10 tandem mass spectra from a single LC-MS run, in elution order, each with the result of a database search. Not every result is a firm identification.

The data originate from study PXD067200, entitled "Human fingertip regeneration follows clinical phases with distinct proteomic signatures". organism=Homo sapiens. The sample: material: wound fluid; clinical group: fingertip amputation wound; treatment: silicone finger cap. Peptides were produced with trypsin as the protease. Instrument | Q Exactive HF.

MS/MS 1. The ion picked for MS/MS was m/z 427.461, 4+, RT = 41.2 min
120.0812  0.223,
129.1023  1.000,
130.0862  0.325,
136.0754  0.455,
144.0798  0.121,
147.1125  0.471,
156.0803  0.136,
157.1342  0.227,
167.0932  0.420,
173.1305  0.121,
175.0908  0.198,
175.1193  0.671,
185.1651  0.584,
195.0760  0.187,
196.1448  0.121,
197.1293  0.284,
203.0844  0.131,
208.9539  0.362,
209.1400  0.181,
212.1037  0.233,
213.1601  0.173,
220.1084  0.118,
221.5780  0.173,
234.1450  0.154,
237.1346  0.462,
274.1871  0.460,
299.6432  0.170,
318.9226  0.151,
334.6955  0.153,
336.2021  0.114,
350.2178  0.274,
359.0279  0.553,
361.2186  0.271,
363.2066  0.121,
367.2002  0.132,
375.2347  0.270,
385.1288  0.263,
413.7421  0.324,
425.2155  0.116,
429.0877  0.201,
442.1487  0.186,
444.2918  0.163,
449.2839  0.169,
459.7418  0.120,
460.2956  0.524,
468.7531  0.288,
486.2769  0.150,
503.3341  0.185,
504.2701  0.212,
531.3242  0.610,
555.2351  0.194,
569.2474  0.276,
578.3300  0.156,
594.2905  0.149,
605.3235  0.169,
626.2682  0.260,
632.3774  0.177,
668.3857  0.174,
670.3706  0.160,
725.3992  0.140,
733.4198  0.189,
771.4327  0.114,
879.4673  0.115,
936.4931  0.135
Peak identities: y1 +R at 175.12, y3 +VS at 361.22, y4 +V at 460.30, y5 +A at 531.32, y6 +H(+57.02) at 725.40, y6^2+ at 363.21, y8 +PN at 936.49, y8^2+ at 468.75, y9^2+ +A at 504.27, y11^2+ +AM at 605.32, b3 +SC(+57.02)H at 385.13, b5 +LA at 569.25, y8-18^2+ at 459.74
Candidates: {"SC(+57.02)HLAMAPNH(+57.02)AVVSR": 0.55, "SC(+57.02)H(+57.02)LAMAPNHAVVSR": 0.10, "(+57.02)-SC(+57.02)HLAMAPNHAVVSR": 0.05, "anything else": 0.30}

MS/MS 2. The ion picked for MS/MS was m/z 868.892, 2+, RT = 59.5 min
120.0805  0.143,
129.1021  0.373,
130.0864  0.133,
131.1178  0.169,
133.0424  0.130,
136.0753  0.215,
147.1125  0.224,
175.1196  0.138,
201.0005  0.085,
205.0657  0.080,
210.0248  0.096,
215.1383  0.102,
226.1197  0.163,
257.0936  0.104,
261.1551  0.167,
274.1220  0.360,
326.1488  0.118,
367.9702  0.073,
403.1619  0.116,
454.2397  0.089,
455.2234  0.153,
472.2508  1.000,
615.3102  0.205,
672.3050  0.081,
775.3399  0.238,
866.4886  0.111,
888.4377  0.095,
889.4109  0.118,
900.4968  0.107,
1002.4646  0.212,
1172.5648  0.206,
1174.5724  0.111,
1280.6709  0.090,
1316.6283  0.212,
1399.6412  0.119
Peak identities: y1 +K at 147.11, y2 +N at 261.16, y4 +PN at 472.25, y5 +E(+14.02) at 615.31, y6 +C(+57.02) at 775.34, y8 +NL at 1002.46, y10 +GL at 1172.56, y12 +GS at 1316.63, b2 +LC(+57.02) at 274.12, y1-18 at 129.10, y1-17 at 130.09, y4-18 at 454.24, y4-17 at 455.22, int M(+15.99)G at 205.07, immonium C(cam) at 133.04
Candidates: {"LC(+57.02)M(+15.99)GSGLNLC(+57.02)E(+14.02)PNNK": 0.90}

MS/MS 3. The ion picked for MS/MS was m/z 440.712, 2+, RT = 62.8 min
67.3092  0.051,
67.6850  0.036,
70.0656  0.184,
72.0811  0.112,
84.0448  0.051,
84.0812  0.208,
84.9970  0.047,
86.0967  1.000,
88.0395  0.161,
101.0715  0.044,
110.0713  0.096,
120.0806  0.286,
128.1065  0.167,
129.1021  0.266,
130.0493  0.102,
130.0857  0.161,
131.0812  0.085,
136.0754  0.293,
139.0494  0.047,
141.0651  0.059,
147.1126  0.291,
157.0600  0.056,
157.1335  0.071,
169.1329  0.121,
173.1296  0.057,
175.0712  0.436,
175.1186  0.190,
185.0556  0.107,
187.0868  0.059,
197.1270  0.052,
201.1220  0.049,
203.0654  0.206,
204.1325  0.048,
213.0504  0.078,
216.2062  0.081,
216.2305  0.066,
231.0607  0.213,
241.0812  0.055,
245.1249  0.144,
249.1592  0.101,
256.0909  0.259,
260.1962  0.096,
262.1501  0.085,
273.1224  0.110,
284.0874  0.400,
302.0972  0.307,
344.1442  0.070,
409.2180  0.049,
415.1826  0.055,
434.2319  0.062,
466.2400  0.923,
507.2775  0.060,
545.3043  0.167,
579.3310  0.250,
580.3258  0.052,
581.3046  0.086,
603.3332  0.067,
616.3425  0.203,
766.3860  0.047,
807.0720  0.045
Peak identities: y1 +R at 175.12, y2 +S at 262.15, y3 +F at 409.22, y4 +G at 466.24, b2 +(+27.99)-DS at 231.06, b3 +A at 302.10, b4 +I at 415.18, y2-17 at 245.12, b2-18 at 213.05, b3-18 at 284.09, a2 at 203.07, immonium L/I at 86.10, immonium D at 88.04, immonium F at 120.08
Candidates: {"(+27.99)-DSAIGFSR": 0.65, "DS(+27.99)AIGFSR": 0.25, "anything else": 0.10}

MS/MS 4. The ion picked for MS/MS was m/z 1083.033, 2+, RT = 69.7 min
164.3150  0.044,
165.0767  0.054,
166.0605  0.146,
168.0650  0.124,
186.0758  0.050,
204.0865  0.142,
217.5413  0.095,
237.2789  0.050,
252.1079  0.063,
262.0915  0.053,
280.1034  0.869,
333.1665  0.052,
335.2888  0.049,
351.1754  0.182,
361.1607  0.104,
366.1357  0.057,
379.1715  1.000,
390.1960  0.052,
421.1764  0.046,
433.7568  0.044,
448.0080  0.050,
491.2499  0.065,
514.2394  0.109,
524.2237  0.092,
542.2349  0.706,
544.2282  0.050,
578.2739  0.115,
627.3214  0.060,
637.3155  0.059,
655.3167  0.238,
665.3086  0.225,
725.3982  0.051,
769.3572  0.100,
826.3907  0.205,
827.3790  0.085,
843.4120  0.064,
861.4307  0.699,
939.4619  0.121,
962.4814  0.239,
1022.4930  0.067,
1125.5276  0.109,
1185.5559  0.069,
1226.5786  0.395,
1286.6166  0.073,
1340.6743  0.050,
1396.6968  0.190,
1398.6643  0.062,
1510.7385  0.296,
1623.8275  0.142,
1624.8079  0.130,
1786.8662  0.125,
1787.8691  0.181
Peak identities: y3 +NEK at 390.20, y4 +T at 491.25, y5 +S at 578.27, y6 +S at 665.31, y8 +PV at 861.43, y9 +T at 962.48, y10 +Y at 1125.53, y11 +T at 1226.58, y13 +GI at 1396.70, y14 +N at 1510.74, y15 +I at 1623.83, y16 +Y at 1786.87, b1 +(+27.99)-H at 166.06, b2 +N at 280.10, b3 +V at 379.17, b4 +Y at 542.23, b5 +I at 655.32, b6 +N at 769.36, b7 +G at 826.39, b8 +I at 939.46, y8-18 at 843.41, b2-18 at 262.09, b3-18 at 361.16, b4-18 at 524.22, b5-18 at 637.32, b9-18 at 1022.49, b10-18 at 1185.56, b11-18 at 1286.62, a2 at 252.11, a3 at 351.18, a4 at 514.24, a5 at 627.32, y16 13C at 1787.87
Candidates: {"(+27.99)-HNVYINGITYTPVSSTNEK": 0.90}

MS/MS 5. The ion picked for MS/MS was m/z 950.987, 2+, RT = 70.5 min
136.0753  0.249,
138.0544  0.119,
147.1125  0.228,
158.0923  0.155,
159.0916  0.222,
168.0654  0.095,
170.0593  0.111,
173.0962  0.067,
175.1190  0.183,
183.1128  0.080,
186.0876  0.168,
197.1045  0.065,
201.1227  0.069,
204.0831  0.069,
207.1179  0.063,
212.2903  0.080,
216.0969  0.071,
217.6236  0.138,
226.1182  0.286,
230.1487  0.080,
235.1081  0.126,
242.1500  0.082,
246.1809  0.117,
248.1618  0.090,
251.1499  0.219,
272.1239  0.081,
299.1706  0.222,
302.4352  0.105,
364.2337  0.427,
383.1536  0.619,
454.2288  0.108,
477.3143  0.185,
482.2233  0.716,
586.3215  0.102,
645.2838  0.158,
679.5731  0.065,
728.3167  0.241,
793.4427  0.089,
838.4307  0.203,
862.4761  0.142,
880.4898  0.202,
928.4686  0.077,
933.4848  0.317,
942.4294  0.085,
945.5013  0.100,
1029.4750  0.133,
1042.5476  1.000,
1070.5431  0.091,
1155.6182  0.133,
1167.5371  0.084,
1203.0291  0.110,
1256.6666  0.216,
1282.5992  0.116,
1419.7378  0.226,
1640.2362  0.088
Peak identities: y1 +K at 147.11, y2 +T at 248.16, y8 at 945.50, y9 +P at 1042.55, y10 +L at 1155.62, y11 +T at 1256.67, y12 +Y at 1419.74, b3 +(+27.99)-EPQ at 383.15, b4 +V at 482.22, b5 +Y at 645.28, y2-18 at 230.15, y8-17 at 928.47, b6-18 at 728.32, a4 at 454.23, int PQ at 226.12, immonium Y at 136.08
Candidates: {"(+27.99)-EPQVYTLPPSRDELTK": 0.90}

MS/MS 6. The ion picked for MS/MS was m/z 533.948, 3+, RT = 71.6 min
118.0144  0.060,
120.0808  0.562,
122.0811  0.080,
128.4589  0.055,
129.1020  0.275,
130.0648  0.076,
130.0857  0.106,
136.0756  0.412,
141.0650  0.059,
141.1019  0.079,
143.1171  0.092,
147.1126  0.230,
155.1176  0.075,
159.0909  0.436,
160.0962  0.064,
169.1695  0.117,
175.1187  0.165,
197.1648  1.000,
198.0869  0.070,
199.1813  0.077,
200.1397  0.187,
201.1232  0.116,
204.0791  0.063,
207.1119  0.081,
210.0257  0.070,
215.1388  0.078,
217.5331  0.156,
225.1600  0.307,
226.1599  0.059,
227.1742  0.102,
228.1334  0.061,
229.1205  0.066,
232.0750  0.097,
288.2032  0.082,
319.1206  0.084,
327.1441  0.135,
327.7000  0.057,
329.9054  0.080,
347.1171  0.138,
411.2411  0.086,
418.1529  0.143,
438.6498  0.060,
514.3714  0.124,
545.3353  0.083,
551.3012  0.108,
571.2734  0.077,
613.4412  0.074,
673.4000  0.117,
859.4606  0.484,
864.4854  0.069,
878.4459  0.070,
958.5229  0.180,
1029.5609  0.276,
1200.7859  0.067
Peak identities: y1 +K at 147.11, y4 +ELR at 545.34, y5 +Q at 673.40, y7 +GE at 859.46, y8 +V at 958.52, y9 +A at 1029.56, b2 +(+26.02)-VV at 225.16, b3 +W at 411.24, b4 +C(+57.02) at 571.27, y1-18 at 129.10, y1-17 at 130.09, y3-17^2+ at 200.14, a2 at 197.16, int C(+57.02)A-28 at 204.08, int AVG at 228.13, int C(+57.02)A at 232.08, int WC(+57.02)-28 at 319.12, int WC(+57.02) at 347.12, int WC(+57.02)A at 418.15, immonium W at 159.09, immonium W 13C at 160.10
Candidates: {"(+26.02)-VVWC(+57.02)AVGEQELRK": 0.85, "anything else": 0.15}

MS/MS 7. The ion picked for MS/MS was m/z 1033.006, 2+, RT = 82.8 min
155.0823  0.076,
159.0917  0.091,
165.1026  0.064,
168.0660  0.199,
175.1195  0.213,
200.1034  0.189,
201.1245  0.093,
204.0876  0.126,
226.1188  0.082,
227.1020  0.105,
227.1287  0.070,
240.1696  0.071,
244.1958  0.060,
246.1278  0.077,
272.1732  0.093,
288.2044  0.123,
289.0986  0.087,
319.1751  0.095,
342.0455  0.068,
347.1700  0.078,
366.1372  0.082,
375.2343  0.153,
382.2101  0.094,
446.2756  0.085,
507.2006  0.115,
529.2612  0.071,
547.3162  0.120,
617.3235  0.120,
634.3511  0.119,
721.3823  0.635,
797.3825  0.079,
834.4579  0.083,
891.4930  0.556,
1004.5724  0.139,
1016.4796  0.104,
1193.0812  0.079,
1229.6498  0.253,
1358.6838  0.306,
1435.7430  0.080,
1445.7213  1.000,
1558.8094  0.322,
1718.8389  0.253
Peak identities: y1 +R at 175.12, y2 +L at 288.20, y3 +S at 375.23, y4 +A at 446.28, y5 +T at 547.32, y6 +S at 634.35, y7 +S at 721.38, y8 +I at 834.46, y9 +G at 891.49, y10 +L at 1004.57, y13 +D(-18.01)AG at 1229.65, y14 +E at 1358.68, y15 +S at 1445.72, y16 +L at 1558.81, y17 +C(+57.02) at 1718.84, b3 +AGA at 200.10, b4 +F at 347.17, b5 +C(+57.02) at 507.20, y6-17 at 617.32, a4 at 319.18, int LS at 201.12
Candidates: {"AGAFC(+57.02)LSED(-18.01)AGLGISSTASLR": 0.85, "anything else": 0.15}

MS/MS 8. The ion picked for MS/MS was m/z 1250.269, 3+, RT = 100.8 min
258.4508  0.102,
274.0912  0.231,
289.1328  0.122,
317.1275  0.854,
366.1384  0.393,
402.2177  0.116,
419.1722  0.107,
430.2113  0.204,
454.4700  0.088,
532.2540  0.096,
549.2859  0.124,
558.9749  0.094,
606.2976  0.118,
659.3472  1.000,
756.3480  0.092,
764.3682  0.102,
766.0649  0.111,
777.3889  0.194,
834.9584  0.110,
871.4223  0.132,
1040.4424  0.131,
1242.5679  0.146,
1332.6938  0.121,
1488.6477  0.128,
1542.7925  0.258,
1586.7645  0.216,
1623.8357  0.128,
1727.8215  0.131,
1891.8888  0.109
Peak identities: y7 at 659.35, b3 +C(+57.02)GV at 317.13, b4 +L at 430.21, a3 at 289.13, a4 at 402.22
Candidates: {"C(+57.02)GVLFGGC(+57.02)TSPALLSQGSILLEHVAEM(+15.99)EDPSTGAAR with an M+2 precursor": 0.55, "anything else": 0.45}

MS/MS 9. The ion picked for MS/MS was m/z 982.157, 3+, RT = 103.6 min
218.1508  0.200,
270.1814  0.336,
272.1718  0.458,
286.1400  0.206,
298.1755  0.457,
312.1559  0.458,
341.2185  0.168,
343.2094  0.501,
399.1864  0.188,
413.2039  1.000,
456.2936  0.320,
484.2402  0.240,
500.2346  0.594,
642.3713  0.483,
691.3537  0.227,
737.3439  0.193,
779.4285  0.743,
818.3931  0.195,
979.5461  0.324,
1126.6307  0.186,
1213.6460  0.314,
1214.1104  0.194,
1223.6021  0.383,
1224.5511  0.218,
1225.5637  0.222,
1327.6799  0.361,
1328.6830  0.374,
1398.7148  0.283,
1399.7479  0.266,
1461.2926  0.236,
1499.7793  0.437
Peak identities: y2 +PR at 272.17, y3 +A at 343.21, y4 +I at 456.29, y5 +W at 642.37, y6 +H at 779.43, y8 +TV at 979.55, y9 +F at 1126.63, y10 +S at 1213.65, y11 +N at 1327.68, y12 +A at 1398.71, y13 +T at 1499.78, b3 +(+26.02)-TGL at 298.18, b4 +D at 413.20, b5 +S at 500.23, y12-17^2+ at 691.35, y22-18^2+ at 1214.11, b8-18 at 737.34, a3 at 270.18, int GLD at 286.14, int PTGID at 484.24, y11 13C at 1328.68
Candidates: {"(+26.02)-TGLDSPTGIDFSDITANSFTVHWIAPR": 0.90}

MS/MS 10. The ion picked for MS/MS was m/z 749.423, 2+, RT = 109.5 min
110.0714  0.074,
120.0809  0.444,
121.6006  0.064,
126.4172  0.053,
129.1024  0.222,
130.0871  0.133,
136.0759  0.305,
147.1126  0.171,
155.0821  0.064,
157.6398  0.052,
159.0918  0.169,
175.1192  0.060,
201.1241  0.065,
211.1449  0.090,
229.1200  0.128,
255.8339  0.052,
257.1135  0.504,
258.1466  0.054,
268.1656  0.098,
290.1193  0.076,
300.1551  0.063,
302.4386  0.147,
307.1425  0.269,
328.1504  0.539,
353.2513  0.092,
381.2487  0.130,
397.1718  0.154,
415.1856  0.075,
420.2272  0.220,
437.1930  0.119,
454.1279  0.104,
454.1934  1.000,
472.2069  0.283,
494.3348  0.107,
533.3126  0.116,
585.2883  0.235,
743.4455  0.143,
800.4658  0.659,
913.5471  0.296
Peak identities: y1 +K at 147.11, y2 +C(+57.02) at 307.14, y3 +I at 420.23, y4 +I at 533.31, y6 +PL at 743.45, y7 +G at 800.47, y8 +I at 913.55, b2 +(+27.99)-DI at 257.11, b3 +A at 328.15, b4 +S at 415.19, b5 +G at 472.21, b6 +L at 585.29, y1-18 at 129.10, y1-17 at 130.09, y2-17 at 290.12, b4-18 at 397.17, b5-18 at 454.19, a2 at 229.12, a3 at 300.16, int GP at 155.08, int PL at 211.14, int SGL at 258.15, int IGP at 268.17, int LIGP at 381.25
Candidates: {"(+27.99)-DIASGLIGPLIIC(+57.02)K": 0.90}